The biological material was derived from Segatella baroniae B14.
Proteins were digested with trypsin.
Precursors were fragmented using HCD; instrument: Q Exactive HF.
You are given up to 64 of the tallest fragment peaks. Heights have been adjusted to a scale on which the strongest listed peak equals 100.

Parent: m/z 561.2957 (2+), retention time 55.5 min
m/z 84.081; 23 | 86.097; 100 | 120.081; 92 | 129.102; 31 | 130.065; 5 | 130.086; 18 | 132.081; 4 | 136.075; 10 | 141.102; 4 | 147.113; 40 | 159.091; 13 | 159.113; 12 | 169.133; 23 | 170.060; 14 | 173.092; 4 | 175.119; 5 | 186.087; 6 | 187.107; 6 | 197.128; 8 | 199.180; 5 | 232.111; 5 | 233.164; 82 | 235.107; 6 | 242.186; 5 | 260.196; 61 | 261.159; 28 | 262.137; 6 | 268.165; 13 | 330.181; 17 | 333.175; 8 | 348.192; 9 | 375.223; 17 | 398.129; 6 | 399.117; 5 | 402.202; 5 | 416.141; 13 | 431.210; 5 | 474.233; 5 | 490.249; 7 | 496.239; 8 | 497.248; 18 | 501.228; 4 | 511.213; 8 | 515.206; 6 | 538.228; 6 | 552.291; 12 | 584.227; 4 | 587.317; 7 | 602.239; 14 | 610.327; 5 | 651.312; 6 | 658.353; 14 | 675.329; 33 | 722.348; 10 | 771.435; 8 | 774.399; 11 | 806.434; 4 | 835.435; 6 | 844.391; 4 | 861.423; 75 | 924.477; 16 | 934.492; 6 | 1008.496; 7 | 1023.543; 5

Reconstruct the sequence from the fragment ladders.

Charge 2+ and m/z 561.2957 put the neutral mass of the precursor at 1120.577 Da.

y series | from C-terminus | start H2O + H+ (19.018):
y1 147.113: +128.095 = K
y2 260.196: +113.083 = L/I
y3 375.223: +115.027 = D
y4 490.249: +115.026 = D
y6 675.329: +185.080 = a gap, perhaps A + N, or G + Q
y7 774.399: +99.070 = V
y8 861.423: +87.024 = S
y9 1008.496: +147.073 = F
Step from the last y ion to MH+: 113.09 = L/I

For the b series, read from the N-terminus and start from a proton (1.007):
b2 261.159: +260.152 = a gap, perhaps F + L/I
b3 348.192: +87.033 = S

Together the steps give LFSV<185.080>DDLK, with each open stretch written as its mass. L is written for L/I.

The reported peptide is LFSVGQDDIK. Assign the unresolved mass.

Gap 185.080 -> GQ (185.080)
The peptide's calculated mass is 1120.576 Da.

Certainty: 99%
Peaks accounted for: Imm-K-NH3 84.081 | Imm-L/I 86.097 | Imm-F 120.081 | y1-H2O 129.102 | y1-NH3 130.086 | y1 147.113 | int(SV-CO) 159.113 | int(GQ) 186.087 | int(SV) 187.107 | a2 233.164 | int(FS) 235.107 | y2-H2O 242.186 | y2 260.196 | b2 261.159 | b3-H2O 330.181 | b3 348.192 | y3 375.223 | int(GQDD) 416.141 | y4 490.249 | y9-NH3(2+) 496.239 | p-H2O(2+) 552.291 | y6 675.329 | y7 774.399 | y8 861.423 | y9 1008.496